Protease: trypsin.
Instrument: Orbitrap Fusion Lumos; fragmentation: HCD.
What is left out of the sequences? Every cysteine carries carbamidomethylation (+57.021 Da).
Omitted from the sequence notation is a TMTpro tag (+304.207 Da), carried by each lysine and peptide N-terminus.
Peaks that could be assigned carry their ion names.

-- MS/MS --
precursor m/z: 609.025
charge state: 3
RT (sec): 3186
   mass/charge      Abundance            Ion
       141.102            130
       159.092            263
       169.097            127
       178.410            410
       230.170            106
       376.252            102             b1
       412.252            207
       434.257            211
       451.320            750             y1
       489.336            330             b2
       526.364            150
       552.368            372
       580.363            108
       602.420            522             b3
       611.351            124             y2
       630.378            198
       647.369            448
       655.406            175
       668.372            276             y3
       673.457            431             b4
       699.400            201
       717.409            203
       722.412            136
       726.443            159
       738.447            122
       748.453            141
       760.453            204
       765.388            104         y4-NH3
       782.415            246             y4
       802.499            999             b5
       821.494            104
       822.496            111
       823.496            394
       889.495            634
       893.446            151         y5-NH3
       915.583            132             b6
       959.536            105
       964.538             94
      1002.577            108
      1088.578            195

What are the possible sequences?
- ALLAEIQNGCK 0.99
Likely also present: EPVSLEEWTK (3+), giving y2 552.368, b3 630.378, b4 717.409, y3 738.447, b6 959.536, b7 1088.578